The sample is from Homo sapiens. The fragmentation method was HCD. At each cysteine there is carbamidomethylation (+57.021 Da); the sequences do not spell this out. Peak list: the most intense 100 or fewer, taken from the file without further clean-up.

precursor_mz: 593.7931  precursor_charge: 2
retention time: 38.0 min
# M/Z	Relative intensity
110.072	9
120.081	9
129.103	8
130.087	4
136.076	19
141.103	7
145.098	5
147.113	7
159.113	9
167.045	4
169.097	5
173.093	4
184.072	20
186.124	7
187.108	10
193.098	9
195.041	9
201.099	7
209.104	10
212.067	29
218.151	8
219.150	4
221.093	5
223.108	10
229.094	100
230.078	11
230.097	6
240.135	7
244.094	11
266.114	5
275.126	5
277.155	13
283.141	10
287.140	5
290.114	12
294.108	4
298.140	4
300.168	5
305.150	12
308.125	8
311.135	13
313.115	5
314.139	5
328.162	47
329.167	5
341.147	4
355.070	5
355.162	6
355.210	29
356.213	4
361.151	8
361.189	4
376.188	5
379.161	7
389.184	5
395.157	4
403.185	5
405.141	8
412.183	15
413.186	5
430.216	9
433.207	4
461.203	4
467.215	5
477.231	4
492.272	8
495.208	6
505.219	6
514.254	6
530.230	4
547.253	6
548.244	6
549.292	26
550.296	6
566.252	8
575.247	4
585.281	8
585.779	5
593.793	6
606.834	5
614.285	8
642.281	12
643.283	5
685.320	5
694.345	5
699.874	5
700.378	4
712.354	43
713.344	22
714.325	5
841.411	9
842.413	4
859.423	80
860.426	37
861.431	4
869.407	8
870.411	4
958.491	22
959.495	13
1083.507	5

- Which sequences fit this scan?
  - NNVFYGHHAK [high]

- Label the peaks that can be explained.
  147.11 = y1 +K; 218.15 = y2 +A; 355.21 = y3 +H; 492.27 = y4 +H; 549.29 = y5 +G; 712.35 = y6 +Y; 859.42 = y7 +F; 430.22 = y7^2+; 958.49 = y8 +V; 229.09 = b2 +NN; 328.16 = b3 +V; 129.10 = y1-H2O; 130.09 = y1-NH3; 212.07 = b2-NH3; 311.14 = b3-NH3; 201.10 = a2; 300.17 = a3; 585.28 = prec-NH3^2+; 593.79 = prec^2+; 193.10 = internal-YG-CO; 209.10 = internal-HA; 221.09 = internal-YG; 275.13 = internal-HH; 361.19 = internal-NVF; 403.19 = internal-GHHA; 495.21 = internal-YGHH; 505.22 = internal-FYGH; 110.07 = imm. H; 120.08 = imm. F; 136.08 = imm. Y; 230.10 = b2 13C; 329.17 = b3 13C; 356.21 = y3 13C; 550.30 = y5 13C; 585.78 = prec-NH3^2+ 13C; 860.43 = y7 13C; 861.43 = y7 13C2; 959.50 = y8 13C

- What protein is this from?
  WD repeat-containing protein 1 (WDR1, O75083), residues 525 to 534.

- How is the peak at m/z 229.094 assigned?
  The ion b2 accounts for m/z 229.094: the first 2 residues (NN), charge 1+.

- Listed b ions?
  b2 and b3.

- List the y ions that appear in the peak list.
  y1, y2, y3, y4, y5, y6, y7 and y8.